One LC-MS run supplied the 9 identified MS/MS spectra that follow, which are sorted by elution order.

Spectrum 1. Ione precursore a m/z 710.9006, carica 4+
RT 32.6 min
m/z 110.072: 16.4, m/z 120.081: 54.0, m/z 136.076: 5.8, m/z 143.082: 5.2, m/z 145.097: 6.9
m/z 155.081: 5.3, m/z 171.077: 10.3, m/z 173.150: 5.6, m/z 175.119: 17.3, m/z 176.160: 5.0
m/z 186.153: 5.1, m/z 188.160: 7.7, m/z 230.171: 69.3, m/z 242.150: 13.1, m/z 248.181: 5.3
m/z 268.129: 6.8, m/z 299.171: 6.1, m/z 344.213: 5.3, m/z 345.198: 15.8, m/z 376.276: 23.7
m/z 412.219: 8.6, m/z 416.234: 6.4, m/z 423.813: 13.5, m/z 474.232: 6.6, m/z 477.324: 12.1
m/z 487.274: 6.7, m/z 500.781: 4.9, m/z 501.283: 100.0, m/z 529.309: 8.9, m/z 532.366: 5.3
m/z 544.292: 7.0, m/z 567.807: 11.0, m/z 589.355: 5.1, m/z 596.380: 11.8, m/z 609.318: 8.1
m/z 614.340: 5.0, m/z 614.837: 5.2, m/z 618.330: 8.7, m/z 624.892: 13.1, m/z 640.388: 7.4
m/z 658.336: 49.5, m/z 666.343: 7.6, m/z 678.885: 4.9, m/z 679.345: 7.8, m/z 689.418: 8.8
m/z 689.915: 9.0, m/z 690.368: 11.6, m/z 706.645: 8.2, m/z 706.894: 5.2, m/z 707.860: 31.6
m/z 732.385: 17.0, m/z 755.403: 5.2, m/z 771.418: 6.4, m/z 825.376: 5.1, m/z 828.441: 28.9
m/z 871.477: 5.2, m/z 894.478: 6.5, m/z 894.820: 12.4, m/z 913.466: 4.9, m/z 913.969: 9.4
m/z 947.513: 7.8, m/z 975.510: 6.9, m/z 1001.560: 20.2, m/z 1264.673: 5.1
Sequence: [TMT6plex]-DSK[TMT6plex]SEETLDEGPPK[TMT6plex]YTK[TMT6plex]
Assignment confidence: 99%
Close rivals: -
Explained peaks:
230.171,intact tag
376.276,y1+
732.385,b9++
345.198,b1+
624.892,y7++
477.324,y2+
596.380,y6++
567.807,b6++
913.969,b13-H2O++ isotope
689.915,y8++ isotope
689.418,y8++
618.330,b7++
706.645,precursor-NH3++++
640.388,y3+
136.076,imm Y
706.894,precursor-NH3++++ isotope
913.466,b13-H2O++

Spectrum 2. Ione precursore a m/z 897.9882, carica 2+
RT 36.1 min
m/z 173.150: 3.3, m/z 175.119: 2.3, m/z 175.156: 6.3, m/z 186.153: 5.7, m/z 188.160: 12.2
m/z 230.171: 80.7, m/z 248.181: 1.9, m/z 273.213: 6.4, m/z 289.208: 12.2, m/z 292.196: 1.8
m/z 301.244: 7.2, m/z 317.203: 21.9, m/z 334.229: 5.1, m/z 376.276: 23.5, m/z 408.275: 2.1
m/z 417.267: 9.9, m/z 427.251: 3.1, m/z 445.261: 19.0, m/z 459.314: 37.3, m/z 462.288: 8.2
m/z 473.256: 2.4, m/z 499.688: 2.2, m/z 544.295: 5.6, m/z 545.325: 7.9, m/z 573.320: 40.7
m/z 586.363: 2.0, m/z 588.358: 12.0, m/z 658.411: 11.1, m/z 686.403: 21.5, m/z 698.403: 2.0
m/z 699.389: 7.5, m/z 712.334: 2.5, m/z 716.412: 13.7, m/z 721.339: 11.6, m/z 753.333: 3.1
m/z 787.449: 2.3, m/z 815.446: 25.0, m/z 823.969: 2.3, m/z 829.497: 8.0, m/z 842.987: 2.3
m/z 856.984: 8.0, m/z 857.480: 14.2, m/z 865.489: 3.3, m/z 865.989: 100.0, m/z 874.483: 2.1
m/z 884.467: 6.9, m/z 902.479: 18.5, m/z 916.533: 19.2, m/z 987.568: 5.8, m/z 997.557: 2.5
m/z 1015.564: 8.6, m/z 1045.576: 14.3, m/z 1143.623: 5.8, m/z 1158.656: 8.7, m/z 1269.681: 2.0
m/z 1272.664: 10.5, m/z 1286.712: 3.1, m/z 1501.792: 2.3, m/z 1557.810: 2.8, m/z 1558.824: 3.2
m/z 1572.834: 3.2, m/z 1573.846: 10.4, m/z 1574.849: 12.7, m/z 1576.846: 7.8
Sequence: [TMT6plex]-SQQLESLQEM[Oxidation]K[TMT6plex]
Assignment confidence: 99%
Close rivals: -
Explained peaks:
865.989,precursor-CH4SO++
230.171,intact tag
573.320,b3+
459.314,y2-CH4SO+
815.446,b5+
376.276,y1+
317.203,b1+
686.403,b4+
916.533,y6-CH4SO+
445.261,b2+
902.479,b6+
1045.576,y7-CH4SO+
716.412,y4-CH4SO+
289.208,a1+
588.358,y3-CH4SO+
658.411,a4+
1272.664,b9+
417.267,a2+
1158.656,y8-CH4SO+
1015.564,b7+
829.497,y5-CH4SO+
545.325,a3+
884.467,b6-H2O+
987.568,a7+
1143.623,b8+
1286.712,y9-CH4SO+
427.251,b2-H2O+
997.557,b7-H2O+
787.449,a5+
874.483,a6+

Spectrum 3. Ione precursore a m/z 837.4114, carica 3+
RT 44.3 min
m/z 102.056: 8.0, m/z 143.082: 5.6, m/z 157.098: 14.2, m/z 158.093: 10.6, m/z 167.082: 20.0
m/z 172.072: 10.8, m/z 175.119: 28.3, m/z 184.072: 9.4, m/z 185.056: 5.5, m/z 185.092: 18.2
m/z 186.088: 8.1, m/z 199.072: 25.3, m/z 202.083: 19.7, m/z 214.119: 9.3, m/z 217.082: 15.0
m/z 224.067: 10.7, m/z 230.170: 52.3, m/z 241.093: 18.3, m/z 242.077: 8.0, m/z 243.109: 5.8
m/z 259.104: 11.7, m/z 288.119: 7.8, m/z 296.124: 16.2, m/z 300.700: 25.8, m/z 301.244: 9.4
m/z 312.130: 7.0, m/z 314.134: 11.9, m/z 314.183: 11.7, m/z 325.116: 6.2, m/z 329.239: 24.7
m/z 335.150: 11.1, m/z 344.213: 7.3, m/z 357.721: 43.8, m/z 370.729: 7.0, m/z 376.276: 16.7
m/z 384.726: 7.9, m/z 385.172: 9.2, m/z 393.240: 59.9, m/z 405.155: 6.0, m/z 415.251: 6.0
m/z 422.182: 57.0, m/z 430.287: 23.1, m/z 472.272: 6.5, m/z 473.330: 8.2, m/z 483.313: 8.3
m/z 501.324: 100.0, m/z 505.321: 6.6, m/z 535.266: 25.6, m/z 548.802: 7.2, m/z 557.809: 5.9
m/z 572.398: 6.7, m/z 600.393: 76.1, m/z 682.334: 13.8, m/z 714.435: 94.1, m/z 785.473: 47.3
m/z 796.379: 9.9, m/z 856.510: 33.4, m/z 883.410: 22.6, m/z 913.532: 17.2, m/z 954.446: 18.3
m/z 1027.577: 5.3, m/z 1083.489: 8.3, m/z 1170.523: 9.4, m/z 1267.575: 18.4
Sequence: [TMT6plex]-VTAVNAAGNSEPSEASNFISC[Carbamidomethyl]R
Assignment confidence: 99%
Close rivals: -
Explained peaks:
501.324,b3+
714.435,b5+
600.393,b4+
422.182,y3+
230.170,intact tag
785.473,b6+
856.510,b7+
175.119,y1+
535.266,y4+
199.072,SE-H2O internal
329.239,b1+
430.287,b2+
883.410,y7+
167.082,PS-H2O internal
202.083,NS internal
1267.575,y11+
241.093,GNS-H2O internal
954.446,y8+
185.092,PS internal
913.532,b8+
296.124,SEP-H2O internal
217.082,SE internal
157.098,PS-CO internal
682.334,y5+
314.134,SEP internal
259.104,GNS internal
335.150,y2+
172.072,GN internal
158.093,y1-NH3+
796.379,y6+
184.072,NS-H2O internal
301.244,a1+
1170.523,y10+
214.119,VN internal
385.172,PSEA internal
1083.489,y9+
483.313,b3-H2O+
473.330,a3+
186.088,NA internal
102.056,imm E
288.119,SEA internal
572.398,a4+
405.155,y3-NH3+
243.109,AGN internal
143.082,AA internal
1027.577,b9+

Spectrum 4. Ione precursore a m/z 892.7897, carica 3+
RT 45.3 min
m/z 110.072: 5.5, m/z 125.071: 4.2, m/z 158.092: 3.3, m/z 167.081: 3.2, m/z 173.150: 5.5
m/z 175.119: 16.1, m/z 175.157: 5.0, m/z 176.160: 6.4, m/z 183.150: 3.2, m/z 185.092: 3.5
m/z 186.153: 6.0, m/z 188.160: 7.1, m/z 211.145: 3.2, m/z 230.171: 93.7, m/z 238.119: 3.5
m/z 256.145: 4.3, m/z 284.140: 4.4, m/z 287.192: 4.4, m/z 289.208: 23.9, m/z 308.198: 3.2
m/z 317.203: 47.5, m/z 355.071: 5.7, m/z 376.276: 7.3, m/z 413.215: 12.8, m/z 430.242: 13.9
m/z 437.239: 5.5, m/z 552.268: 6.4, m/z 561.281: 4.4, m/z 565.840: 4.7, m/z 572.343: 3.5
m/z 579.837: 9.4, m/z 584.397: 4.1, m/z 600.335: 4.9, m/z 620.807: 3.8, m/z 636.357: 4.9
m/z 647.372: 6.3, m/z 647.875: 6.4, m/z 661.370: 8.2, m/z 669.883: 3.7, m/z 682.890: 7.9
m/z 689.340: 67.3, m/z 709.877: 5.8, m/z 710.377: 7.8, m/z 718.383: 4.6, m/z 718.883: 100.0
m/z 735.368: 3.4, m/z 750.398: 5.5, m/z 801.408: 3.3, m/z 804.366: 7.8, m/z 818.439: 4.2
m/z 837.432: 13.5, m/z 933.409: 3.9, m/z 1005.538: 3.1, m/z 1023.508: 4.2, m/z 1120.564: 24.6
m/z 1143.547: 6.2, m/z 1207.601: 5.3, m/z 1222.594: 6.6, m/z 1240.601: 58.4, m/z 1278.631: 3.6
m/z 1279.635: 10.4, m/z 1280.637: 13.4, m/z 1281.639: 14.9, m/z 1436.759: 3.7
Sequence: [TMT6plex]-SPWSNK[TMT6plex]YDPPLEDGAMPSAR
Assignment confidence: 99%
Close rivals: -
Explained peaks:
718.883,b8++
230.171,intact tag
689.340,y7+
1240.601,y12+
317.203,b1+
289.208,a1+
175.119,y1+
430.242,y4+
413.215,y4-NH3+
579.837,b6++
661.370,b7++
710.377,b8-NH3++
804.366,y8+
1222.594,y12-H2O+
552.268,PPLED internal
1143.547,y11+
709.877,b8-H2O++
750.398,NK[TMT6plex]YD internal
437.239,PPLE internal
1207.601,b18-NH3++
600.335,b3+
636.357,K[TMT6plex]YD internal
561.281,y5+
284.140,PW internal
256.145,PW-CO internal
933.409,y9+
620.807,y12++
1436.759,b8+
572.343,a3+
185.092,PS internal
158.092,y1-NH3+
801.408,b5+
167.081,PS-H2O internal
308.198,PPL internal
211.145,PL internal
183.150,PL-CO internal
1005.538,PWSNK[TMT6plex]Y internal

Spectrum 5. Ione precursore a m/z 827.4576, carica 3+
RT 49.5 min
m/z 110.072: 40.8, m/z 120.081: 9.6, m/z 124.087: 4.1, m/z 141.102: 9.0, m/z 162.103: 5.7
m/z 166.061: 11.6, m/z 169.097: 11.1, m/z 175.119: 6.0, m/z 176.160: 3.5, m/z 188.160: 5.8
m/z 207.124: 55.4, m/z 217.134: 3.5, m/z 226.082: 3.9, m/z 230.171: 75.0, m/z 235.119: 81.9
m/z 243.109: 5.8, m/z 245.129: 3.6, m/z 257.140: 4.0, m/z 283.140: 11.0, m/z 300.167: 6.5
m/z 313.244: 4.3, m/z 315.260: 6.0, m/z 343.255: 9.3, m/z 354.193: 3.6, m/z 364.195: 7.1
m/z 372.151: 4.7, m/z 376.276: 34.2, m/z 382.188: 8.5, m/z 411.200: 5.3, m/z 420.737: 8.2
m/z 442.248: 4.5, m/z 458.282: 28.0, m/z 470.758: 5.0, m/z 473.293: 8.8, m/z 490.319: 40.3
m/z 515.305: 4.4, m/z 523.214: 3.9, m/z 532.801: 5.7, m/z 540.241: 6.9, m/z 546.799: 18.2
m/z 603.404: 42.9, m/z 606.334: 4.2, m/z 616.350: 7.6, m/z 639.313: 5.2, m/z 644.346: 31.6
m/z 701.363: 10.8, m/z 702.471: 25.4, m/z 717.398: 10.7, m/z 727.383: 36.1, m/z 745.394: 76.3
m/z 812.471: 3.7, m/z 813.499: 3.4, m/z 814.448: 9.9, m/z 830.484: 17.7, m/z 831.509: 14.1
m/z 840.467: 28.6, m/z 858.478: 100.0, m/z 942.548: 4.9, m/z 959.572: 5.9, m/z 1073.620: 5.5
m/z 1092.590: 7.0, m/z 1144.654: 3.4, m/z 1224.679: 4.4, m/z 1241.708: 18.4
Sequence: [TMT6plex]-LDGETIPHFPANQEVLNK[TMT6plex]
Assignment confidence: 99%
Close rivals: -
Explained peaks:
858.478,b6+
235.119,PH internal
745.394,b5+
230.171,intact tag
207.124,PH-CO internal
603.404,y3+
110.072,imm H
490.319,y2+
727.383,b5-H2O+
376.276,y1+
644.346,b4+
840.467,b6-H2O+
458.282,b2+
702.471,y4+
1241.708,y9+
546.799,b8++
830.484,a6+
831.509,y5+
169.097,PA internal
283.140,PAN internal
717.398,a5+
120.081,imm F
343.255,b1+
141.102,PA-CO internal
473.293,y2-NH3+
382.188,PHF internal
616.350,a4+
1092.590,b8+
540.241,PANQE internal
315.260,a1+
959.572,y6+
243.109,NQ internal
1073.620,y7+
411.200,PANQ internal
639.313,PANQEV internal
942.548,y6-NH3+
372.151,NQE internal
1224.679,y9-NH3+
515.305,b3+
245.129,FP internal
217.134,FP-CO internal
813.499,y5-H2O+
1144.654,y8+

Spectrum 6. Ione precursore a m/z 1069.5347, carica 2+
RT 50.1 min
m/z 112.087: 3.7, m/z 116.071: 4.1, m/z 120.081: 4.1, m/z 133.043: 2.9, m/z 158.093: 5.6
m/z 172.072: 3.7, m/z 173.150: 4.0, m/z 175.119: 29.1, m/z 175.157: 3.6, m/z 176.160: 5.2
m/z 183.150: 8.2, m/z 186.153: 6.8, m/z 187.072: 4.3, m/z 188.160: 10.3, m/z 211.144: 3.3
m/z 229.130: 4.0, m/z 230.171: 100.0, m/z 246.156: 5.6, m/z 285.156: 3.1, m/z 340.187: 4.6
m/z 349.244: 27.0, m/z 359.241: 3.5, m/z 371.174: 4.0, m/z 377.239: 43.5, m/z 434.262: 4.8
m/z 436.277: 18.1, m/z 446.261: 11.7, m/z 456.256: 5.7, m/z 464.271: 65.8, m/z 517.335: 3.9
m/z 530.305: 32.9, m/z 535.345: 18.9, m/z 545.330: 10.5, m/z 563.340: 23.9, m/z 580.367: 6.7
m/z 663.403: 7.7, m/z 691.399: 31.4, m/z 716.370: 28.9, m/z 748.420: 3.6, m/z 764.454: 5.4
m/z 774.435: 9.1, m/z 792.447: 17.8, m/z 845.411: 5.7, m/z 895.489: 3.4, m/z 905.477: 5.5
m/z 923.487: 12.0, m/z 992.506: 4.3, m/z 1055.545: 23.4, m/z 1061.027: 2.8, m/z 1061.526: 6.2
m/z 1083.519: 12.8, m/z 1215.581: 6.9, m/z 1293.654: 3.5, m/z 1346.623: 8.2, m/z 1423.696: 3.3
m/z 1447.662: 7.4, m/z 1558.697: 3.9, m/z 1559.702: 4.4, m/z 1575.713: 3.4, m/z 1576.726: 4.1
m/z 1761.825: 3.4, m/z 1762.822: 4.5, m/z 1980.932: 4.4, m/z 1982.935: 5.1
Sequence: [TMT6plex]-FSVQTMC[Carbamidomethyl]PIEGEGNIAR
Assignment confidence: 99%
Close rivals: -
Explained peaks:
230.171,intact tag
464.271,b2+
377.239,b1+
530.305,y5+
691.399,b4+
175.119,y1+
716.370,y7+
349.244,a1+
563.340,b3+
1055.545,y10+
535.345,a3+
436.277,a2+
792.447,b5+
1083.519,b7+
923.487,b6+
446.261,b2-H2O+
545.330,b3-H2O+
774.435,b5-H2O+
183.150,PI-CO internal
1346.623,y12+
663.403,a4+
1447.662,y13+
1215.581,y11+
1061.526,precursor-NH3++ isotope
456.256,y4-NH3+
845.411,y8+
158.093,y1-NH3+
246.156,y2+
905.477,b6-H2O+
764.454,a5+
340.187,PIE internal
1762.822,y16+ isotope
1559.702,y14-NH3+ isotope
187.072,EG internal
120.081,imm F
371.174,C[Carbamidomethyl]PI internal
229.130,y2-NH3+
1558.697,y14-NH3+
172.072,GN internal
112.087,imm R-NH3
359.241,y3+
1293.654,b9+
895.489,a6+
1761.825,y16+
211.144,PI internal
285.156,GNI internal
133.043,imm C(cam)
1061.027,precursor-NH3++

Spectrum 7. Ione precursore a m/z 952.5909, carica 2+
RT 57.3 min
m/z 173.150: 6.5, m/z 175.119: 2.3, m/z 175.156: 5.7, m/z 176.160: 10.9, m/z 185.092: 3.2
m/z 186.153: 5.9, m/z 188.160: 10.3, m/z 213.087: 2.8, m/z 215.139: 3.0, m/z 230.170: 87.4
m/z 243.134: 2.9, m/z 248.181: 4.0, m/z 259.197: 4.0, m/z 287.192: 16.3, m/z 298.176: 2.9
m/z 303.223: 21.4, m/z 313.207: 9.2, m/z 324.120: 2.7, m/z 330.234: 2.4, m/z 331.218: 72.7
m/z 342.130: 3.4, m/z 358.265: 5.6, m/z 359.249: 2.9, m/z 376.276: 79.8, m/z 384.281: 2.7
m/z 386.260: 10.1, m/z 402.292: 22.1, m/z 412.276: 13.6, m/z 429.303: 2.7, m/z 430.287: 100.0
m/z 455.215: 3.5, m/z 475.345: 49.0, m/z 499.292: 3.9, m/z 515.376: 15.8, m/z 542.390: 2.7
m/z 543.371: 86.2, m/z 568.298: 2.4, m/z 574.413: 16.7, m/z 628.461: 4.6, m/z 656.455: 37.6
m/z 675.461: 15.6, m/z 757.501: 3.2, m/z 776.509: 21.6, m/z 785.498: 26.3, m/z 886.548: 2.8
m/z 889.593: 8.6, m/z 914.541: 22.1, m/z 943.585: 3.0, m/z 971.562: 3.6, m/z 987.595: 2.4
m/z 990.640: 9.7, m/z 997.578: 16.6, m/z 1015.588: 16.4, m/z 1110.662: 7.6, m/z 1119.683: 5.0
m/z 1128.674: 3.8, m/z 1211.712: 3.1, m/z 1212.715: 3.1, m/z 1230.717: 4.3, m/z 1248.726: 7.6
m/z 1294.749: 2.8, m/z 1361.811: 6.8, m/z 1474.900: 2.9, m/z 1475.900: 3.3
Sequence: [TMT6plex]-TVIIEETITTVVK[TMT6plex]
Assignment confidence: 99%
Close rivals: -
Explained peaks:
430.287,b2+
230.170,intact tag
543.371,b3+
376.276,y1+
331.218,b1+
475.345,y2+
656.455,b4+
785.498,b5+
402.292,a2+
914.541,b6+
776.509,y5+
303.223,a1+
574.413,y3+
997.578,b7-H2O+
1015.588,b7+
515.376,a3+
675.461,y4+
412.276,b2-H2O+
990.640,y7+
889.593,y6+
1248.726,y9+
1110.662,b8-H2O+
1361.811,y10+
358.265,y1-H2O+
1119.683,y8+
628.461,a4+
1230.717,y9-H2O+
1128.674,b8+
1475.900,y11+ isotope
757.501,a5+
1212.715,b9-H2O+ isotope
1211.712,b9-H2O+
215.139,TI internal
943.585,precursor-H2O++
243.134,IE internal
359.249,y1-NH3+
1474.900,y11+
886.548,a6+
987.595,a7+

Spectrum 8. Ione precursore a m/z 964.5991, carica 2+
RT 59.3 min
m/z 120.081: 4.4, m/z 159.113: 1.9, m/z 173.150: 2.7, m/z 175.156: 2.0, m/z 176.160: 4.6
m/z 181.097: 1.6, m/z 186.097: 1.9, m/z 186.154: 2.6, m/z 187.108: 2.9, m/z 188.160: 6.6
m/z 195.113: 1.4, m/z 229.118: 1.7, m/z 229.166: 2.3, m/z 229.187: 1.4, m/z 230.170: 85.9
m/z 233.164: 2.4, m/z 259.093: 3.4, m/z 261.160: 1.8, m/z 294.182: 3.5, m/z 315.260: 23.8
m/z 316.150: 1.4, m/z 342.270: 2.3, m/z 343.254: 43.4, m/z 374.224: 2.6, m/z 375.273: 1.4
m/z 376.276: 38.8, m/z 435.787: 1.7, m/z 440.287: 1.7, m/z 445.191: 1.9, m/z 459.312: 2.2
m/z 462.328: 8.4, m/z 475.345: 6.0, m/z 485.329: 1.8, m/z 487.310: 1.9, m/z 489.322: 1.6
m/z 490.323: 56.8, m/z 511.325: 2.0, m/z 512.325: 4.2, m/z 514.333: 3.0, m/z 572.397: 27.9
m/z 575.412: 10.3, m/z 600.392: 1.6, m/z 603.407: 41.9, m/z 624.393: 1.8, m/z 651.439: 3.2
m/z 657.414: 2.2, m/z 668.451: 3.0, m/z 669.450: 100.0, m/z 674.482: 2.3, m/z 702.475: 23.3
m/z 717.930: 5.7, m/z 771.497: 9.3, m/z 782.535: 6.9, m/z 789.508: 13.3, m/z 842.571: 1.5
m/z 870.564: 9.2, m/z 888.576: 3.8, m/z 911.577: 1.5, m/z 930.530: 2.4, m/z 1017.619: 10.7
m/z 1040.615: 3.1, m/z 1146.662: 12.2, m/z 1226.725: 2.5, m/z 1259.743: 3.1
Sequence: [TMT6plex]-IFIVSVEELPPVK[TMT6plex]
Assignment confidence: 99%
Close rivals: -
Explained peaks:
669.450,y4+
230.170,intact tag
490.323,b2+
343.254,b1+
603.407,b3+
376.276,y1+
572.397,y3+
315.260,a1+
702.475,b4+
789.508,b5+
1146.662,b8+
1017.619,b7+
575.412,a3+
771.497,b5-H2O+
870.564,b6-H2O+
462.328,a2+
782.535,y5+
475.345,y2+
120.081,imm F
888.576,b6+
294.182,PPV internal
259.093,EE internal
651.439,y4-H2O+
1259.743,b9+
1040.615,y7+
187.108,VS internal
1226.725,y9+
233.164,FI-CO internal
674.482,a4+
159.113,VS-CO internal
445.191,SVEE internal
261.160,FI internal
229.118,VE internal
911.577,y6+
316.150,SVE internal
195.113,PP internal

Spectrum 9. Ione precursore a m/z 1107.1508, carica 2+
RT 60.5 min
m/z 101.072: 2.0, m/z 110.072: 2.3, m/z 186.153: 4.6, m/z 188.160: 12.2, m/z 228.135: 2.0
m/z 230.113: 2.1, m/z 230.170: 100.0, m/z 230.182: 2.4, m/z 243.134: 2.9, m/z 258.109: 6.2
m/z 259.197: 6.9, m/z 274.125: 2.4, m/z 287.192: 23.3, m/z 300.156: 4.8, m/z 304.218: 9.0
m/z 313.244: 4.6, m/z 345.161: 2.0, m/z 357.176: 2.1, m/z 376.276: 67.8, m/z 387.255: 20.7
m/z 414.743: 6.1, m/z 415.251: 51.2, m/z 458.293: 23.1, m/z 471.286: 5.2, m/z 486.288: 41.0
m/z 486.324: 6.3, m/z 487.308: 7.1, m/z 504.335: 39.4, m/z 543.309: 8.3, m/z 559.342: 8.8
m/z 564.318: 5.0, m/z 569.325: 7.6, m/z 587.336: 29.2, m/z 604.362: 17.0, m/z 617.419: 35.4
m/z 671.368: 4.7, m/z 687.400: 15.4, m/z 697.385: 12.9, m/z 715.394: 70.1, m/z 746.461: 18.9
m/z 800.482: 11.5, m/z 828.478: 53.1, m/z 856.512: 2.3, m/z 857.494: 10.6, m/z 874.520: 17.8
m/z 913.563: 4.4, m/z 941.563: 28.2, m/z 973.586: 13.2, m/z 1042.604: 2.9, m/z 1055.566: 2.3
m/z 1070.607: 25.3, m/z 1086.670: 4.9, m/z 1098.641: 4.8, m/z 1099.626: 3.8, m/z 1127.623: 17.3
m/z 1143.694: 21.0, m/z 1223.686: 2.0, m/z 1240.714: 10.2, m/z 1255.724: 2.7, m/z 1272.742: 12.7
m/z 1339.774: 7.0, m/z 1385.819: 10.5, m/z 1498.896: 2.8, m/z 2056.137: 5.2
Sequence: [TMT6plex]-GQATQLLEGLVQELQK[TMT6plex]
Assignment confidence: 99%
Close rivals: -
Explained peaks:
230.170,intact tag
715.394,b5+
376.276,y1+
828.478,b6+
415.251,b2+
486.288,b3+
504.335,y2+
617.419,y3+
587.336,b4+
941.563,b7+
1070.607,b8+
287.192,b1+
458.293,a3+
1143.694,y8+
387.255,a2+
746.461,y4+
874.520,y5+
1127.623,b9+
687.400,a5+
973.586,y6+
697.385,b5-H2O+
1272.742,y9+
800.482,a6+
857.494,y5-NH3+
1385.819,y10+
1240.714,b10+
559.342,a4+
569.325,b4-H2O+
487.308,y2-NH3+
1339.774,b11+
259.197,a1+
486.324,y2-H2O+
258.109,QE internal
1086.670,y7+
1098.641,precursor-NH3++
300.156,LEG internal
913.563,a7+
1099.626,a9+
1042.604,a8+
243.134,LE internal
1498.896,y11+
856.512,y5-H2O+
230.113,TQ internal
357.176,VQE internal
1223.686,b10-NH3+
101.072,imm Q
228.135,VQ internal

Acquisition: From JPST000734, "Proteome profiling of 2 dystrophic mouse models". Species sampled: Mus musculus. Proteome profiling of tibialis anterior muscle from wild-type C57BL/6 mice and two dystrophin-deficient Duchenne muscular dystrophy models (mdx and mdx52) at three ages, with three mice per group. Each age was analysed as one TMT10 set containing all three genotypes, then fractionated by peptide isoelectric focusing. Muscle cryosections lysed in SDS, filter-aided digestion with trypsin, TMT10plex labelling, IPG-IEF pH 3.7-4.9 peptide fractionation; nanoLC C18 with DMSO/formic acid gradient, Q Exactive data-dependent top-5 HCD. The proteins were cleaved with trypsin. Instrument: Q Exactive, HCD.